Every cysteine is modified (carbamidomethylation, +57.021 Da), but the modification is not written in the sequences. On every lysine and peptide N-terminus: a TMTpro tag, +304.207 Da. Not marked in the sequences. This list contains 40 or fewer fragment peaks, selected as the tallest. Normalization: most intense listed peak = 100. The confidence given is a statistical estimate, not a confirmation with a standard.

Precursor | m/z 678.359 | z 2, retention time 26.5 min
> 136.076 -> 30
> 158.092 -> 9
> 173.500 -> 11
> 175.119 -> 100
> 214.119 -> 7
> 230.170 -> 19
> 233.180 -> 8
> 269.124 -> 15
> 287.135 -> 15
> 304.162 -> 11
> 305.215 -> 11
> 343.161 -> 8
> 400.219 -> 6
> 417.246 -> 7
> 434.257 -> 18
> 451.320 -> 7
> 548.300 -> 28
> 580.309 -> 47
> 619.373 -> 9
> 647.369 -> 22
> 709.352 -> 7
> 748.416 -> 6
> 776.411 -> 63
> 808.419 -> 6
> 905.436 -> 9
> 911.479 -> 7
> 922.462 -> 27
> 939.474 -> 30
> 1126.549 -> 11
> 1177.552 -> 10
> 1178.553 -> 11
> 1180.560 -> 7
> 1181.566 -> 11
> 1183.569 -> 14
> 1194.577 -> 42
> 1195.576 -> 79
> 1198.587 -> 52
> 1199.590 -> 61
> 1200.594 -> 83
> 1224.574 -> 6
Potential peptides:
- ENVEYIER, probability 99%
PTMs: only the fixed ones
Bonds covered: 7 of 7
Observed mass: 1354.703 Da
Labelled peaks:
175.119 → y1
304.162 → y2
417.246 → y3
580.309 → y4
709.352 → y5
808.419 → y6
922.462 → y7
434.257 → b1
548.300 → b2
647.369 → b3
776.411 → b4
939.474 → b5
158.092 → y1-NH3
287.135 → y2-NH3
400.219 → y3-NH3
905.436 → y7-NH3
619.373 → a3
748.416 → a4
911.479 → a5
214.119 → internal NV
343.161 → internal NVE
136.076 → immonium Y
305.215 → cleaved tag

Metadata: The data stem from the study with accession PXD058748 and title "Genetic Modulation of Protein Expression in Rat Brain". Species sampled: Rattus norvegicus. The sample: material: whole brain. enzyme=trypsin. The instrument was Orbitrap Fusion, and the fragmentation method was HCD.